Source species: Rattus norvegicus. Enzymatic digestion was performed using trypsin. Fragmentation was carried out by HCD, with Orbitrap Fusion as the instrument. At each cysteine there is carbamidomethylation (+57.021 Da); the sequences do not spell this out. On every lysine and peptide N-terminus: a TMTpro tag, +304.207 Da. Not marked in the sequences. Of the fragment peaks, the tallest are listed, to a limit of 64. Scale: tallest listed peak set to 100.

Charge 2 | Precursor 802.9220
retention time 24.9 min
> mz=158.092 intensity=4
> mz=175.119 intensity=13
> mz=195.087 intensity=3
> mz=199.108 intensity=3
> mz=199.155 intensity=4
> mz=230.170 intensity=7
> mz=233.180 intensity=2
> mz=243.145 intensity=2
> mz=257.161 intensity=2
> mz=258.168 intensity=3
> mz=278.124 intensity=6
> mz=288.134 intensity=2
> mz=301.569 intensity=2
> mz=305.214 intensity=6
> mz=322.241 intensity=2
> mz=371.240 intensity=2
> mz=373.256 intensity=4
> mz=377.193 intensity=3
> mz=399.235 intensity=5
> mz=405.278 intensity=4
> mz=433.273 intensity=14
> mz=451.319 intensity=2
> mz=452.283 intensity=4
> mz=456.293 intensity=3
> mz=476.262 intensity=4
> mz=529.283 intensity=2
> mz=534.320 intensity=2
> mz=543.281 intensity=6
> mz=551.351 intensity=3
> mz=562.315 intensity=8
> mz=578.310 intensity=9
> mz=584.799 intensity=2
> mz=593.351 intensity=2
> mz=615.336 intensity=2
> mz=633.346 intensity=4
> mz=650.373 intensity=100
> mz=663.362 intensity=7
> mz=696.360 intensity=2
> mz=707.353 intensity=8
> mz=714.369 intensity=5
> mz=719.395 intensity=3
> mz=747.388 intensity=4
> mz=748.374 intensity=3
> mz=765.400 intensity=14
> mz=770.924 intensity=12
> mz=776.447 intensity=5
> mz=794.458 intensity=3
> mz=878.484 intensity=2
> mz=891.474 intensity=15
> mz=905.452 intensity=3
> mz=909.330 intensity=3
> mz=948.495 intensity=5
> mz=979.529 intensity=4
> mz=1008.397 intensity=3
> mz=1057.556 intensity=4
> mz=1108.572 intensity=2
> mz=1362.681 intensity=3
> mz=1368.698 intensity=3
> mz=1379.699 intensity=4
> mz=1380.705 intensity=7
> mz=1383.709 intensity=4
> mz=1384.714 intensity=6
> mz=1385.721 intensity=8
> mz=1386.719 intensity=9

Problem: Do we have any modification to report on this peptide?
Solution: Yes, the peptide has oxidation on M8.

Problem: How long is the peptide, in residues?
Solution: A total of 11 residues.

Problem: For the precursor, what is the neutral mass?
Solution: (m/z − 1.00728) × 2 = 1603.829 Da.

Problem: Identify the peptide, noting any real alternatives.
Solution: QETLDGHM(ox)VVR
How sure: near certain

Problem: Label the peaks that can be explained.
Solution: y1-NH3 (158.092), y1 (175.119), y2-NH3 (257.161), intact tag (305.214), y3 (373.256), a1 (405.278), b1 (433.273), y4-CH4SO (456.293), a2 (534.320), b7^2 (543.281), b2 (562.315), y5-CH4SO (593.351), y6-CH4SO (650.373), b3 (663.362), b10-NH3^2 (707.353), y6 (714.369), y7-CH4SO (765.400), precursor-CH4SO^2 (770.924), b4 (776.447), y8-CH4SO (878.484), b5 (891.474), b6 (948.495), y9-CH4SO (979.529), y10-CH4SO (1108.572)

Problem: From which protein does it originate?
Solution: Neural cell adhesion molecule 1 (Ncam1, P13596), residues 363 to 373.

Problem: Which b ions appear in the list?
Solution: b1, b2, b3, b4, b5, b6 and b7.

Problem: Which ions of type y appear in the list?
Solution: y1, y3 and y6.